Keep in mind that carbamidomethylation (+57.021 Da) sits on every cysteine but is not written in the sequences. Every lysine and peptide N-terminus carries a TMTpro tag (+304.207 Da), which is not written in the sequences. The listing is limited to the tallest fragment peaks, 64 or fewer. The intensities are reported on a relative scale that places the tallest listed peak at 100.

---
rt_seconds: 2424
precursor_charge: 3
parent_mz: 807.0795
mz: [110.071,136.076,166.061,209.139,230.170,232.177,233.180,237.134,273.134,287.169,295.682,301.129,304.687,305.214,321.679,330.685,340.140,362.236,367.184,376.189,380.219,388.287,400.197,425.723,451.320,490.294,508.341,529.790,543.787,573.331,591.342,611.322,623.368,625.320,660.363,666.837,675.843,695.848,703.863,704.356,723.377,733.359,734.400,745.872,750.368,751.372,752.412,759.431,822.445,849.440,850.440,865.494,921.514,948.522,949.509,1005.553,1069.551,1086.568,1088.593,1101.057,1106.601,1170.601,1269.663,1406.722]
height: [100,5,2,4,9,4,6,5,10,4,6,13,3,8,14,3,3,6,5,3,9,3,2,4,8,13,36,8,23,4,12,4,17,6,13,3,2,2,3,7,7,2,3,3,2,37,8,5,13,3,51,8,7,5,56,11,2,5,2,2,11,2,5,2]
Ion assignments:
451.320  y1+
508.341  y2+
623.368  y3+
752.412  y4+
865.494  y5+
1069.551  y7+
1170.601  y8+
362.236  b1+
490.294  b2+
591.342  b3+
751.372  b4+
850.440  b5+
949.509  b6+
1086.568  b7+
543.787  b7++
625.320  b8++
675.843  b9++
704.356  b10++
734.400  y4-H2O+
1005.553  y7-CH4SO+
1106.601  y8-CH4SO+
1269.663  y9-CH4SO+
1406.722  y10-CH4SO+
573.331  b3-H2O+
733.359  b4-H2O+
666.837  b9-H2O++
723.377  a4+
822.445  a5+
921.514  a6+
209.139  int(VH-CO)
237.134  int(VH)
273.134  int(HY-CO)
301.129  int(HY)
400.197  int(VHY)
110.071  immonium H
136.076  immonium Y
305.214  tag ion
First choice: GQTCVVHYTGM[Oxidation]LEDGK (0.99)
Elemental formula: C91[13C]14H169N23[15N]4O33S2 | Monoisotopic mass: 2418.2169 Da | Precursor error: -0.1 ppm | Intensity explained: 79% | Bonds covered: 15 of 15 | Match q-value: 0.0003 | Taxon: Homo sapiens

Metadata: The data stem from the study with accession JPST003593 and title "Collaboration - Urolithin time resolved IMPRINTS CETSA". Species: Homo sapiens. Time-resolved IMPRINTS-CETSA was used to profile changes in protein thermal stability and abundance in HEK293 cells treated with urolithin. Cells from three biological replicates treated with DMSO or urolithin for 30 min, 2 h, 6 h and 12 h were heated and multiplexed with TMT16 labels, and each multiplex was fractionated before LC-MS. Recorded for this sample: strain: HEK293; material: cells; fraction: 8. Digest: trypsin. Instrument: Q Exactive; fragmentation: HCD.